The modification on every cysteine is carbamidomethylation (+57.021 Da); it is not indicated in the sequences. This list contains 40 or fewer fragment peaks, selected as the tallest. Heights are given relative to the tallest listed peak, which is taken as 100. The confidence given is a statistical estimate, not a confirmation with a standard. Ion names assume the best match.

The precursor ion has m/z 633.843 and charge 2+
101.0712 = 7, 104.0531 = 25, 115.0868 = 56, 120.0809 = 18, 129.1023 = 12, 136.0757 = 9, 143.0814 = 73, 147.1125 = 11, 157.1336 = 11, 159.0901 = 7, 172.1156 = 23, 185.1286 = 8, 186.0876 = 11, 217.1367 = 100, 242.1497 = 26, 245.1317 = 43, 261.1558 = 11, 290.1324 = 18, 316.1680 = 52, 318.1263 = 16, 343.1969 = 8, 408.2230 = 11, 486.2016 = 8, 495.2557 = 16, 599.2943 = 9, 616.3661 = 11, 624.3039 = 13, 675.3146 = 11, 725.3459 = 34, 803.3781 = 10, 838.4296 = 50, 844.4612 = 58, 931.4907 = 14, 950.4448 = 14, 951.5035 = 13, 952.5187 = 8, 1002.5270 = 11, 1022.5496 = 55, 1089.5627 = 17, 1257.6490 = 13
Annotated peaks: 147.1125 [y1], 261.1558 [y3], 408.2230 [y4], 495.2557 [y5], 624.3039 [y6], 725.3459 [y7], 838.4296 [y8], 1022.5496 [y10], 245.1317 [b2], 316.1680 [b3], 129.1023 [y1-18], 217.1367 [a2], 157.1336 [int. IA-28], 185.1286 [int. IA], 104.0531 [imm(M)], 120.0809 [imm(F)]
Best hit: MIAILTESFGGK (confidence 0.99)
Mods: none | Chemical formula: C57H95N13O17S | Calculated mass: 1265.6690 Da | Explained intensity: 51% | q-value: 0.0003 | Measured neutral mass: 1265.671 Da

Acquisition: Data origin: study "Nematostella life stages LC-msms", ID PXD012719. The biological material was derived from Nematostella vectensis. For digestion, trypsin was used. Analysis was carried out on Q Exactive. Charge deconvolution was applied to those fragments whose charge was readable.